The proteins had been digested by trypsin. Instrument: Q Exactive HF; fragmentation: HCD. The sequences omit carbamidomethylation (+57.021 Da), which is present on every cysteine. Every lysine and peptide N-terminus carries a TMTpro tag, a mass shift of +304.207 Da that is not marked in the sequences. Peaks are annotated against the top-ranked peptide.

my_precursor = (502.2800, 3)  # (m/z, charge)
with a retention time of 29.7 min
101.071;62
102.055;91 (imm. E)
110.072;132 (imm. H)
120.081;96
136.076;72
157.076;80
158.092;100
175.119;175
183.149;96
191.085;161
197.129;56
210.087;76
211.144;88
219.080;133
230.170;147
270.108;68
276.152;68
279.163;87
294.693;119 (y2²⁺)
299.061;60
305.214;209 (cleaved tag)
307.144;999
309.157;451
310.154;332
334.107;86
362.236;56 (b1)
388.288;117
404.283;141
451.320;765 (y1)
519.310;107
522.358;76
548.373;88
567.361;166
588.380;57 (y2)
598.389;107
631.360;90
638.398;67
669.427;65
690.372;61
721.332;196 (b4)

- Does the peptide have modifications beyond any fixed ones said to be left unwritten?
  Negative.

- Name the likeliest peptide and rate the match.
  * GEDDVPHK [95%]